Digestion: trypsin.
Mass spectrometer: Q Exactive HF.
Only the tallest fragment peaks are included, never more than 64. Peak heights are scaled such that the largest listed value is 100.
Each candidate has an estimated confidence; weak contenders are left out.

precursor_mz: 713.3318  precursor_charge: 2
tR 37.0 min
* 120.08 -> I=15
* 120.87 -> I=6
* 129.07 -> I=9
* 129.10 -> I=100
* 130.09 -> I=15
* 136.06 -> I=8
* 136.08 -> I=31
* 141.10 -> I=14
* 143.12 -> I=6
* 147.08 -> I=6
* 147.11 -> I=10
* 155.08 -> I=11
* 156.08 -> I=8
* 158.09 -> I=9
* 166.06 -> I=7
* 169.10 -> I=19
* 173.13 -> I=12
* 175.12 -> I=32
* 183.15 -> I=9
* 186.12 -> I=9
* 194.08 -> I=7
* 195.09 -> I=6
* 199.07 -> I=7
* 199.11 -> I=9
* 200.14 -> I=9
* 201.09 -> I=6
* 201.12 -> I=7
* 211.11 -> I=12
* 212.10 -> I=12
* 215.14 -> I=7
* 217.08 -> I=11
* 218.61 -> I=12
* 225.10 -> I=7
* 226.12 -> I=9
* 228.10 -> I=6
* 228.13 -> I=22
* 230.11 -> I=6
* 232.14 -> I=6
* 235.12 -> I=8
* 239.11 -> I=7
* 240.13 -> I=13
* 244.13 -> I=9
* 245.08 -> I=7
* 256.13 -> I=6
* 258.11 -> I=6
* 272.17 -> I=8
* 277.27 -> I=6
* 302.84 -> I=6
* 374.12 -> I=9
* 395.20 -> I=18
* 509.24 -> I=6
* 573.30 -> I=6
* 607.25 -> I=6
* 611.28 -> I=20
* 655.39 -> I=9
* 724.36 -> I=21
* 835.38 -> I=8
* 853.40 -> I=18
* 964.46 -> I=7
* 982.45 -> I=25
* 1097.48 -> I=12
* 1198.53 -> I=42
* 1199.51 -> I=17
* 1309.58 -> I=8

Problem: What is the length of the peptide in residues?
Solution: 12 residues long.

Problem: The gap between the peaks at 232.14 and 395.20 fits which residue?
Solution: That is a gap of 163.06, so it matches tyrosine (Y) (residue mass 163.06).

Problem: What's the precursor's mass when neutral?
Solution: The expression (m/z − 1.00728) × 2 evaluates to 1424.649 Da.

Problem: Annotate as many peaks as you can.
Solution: 136.08 Imm-Y; 158.09 y1-NH3; 175.12 y1; 200.14 a2; 211.11 b2-NH3; 228.13 b2; 232.14 y2; 374.12 int(DEE); 395.20 y3; 611.28 y5; 724.36 y6; 835.38 y7-H2O; 853.40 y7; 982.45 y8; 1097.48 y9; 1198.53 y10

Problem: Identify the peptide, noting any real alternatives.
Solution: {"VQTDEELSEYGR": 0.99}

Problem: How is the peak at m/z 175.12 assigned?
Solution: Identity of m/z 175.12: y1 - the last residue (R), charge 1+.

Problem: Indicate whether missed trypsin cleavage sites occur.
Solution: Missed cleavages: none.

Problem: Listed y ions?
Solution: y1, y2, y3, y5, y6, y7, y8, y9 and y10.